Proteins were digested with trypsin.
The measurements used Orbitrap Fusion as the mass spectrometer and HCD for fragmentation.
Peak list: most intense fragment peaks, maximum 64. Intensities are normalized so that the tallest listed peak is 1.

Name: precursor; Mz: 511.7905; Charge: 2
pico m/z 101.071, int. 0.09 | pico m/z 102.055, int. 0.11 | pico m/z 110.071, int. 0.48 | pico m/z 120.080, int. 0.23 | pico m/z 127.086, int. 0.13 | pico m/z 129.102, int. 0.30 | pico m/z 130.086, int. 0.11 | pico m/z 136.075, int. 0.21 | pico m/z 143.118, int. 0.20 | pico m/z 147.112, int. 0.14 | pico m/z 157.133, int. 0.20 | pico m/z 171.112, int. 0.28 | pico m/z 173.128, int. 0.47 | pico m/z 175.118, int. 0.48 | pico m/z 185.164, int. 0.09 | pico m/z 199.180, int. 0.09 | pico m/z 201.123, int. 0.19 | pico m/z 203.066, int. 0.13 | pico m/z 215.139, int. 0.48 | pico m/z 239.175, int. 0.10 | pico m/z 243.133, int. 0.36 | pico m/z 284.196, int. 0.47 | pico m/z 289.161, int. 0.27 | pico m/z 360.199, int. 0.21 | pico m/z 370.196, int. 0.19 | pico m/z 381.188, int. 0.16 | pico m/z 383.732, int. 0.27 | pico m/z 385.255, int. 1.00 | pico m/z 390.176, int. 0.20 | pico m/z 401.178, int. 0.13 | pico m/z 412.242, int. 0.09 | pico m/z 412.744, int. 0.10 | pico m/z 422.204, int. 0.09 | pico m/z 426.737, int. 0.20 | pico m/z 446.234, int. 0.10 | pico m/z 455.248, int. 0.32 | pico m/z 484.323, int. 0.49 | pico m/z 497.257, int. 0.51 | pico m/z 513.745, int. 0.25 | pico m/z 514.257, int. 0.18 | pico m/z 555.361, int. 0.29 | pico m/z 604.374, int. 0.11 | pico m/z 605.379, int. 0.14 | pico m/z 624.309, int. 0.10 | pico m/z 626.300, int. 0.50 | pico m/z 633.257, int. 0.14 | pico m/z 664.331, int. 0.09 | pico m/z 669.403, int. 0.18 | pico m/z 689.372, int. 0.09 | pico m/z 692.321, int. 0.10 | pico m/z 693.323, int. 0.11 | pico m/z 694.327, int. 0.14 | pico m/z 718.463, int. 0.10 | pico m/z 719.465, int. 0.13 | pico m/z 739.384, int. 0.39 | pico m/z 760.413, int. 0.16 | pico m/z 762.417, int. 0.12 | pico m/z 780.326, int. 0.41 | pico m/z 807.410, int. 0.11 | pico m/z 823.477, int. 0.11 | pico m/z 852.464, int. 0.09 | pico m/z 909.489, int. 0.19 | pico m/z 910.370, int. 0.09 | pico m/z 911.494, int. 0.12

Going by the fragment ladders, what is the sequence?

A precursor at m/z 511.7905 with charge 2+ means a neutral mass of 1021.566 Da.

The y series goes from the C-terminus, and its starting value is water plus a proton (19.018):
y1 175.118: +156.100 = R
y2 289.161: +114.043 = N
y3 360.199: +71.038 = A
y4 497.257: +137.058 = H
y5 626.300: +129.043 = E
y6 739.384: +113.084 = L/I
y7 852.464: +113.080 = L/I
y8 909.489: +57.025 = G
Last y ion to whole peptide (MH+): 113.08 = L/I

b series | from N-terminus | start H+ (1.007):
b2 171.112: +170.105 = a gap (could be A + V, or G + L/I, in either order)
b3 284.196: +113.084 = L/I

The spectrum is assigned to IGLLEHANR, calculated mass 1021.567 Da. Telling L from I takes more than these masses.

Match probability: 0.99
Fragment assignments: 497.257 y4, 626.300 y5, 110.071 imm H, 175.118 y1, 284.196 b3, 739.384 y6, 455.248 y8(2+), 171.112 b2, 289.161 y2, 360.199 y3, 426.737 y7(2+), 143.118 a2, 370.196 y6(2+), 909.489 y8, 102.055 imm E, 852.464 y7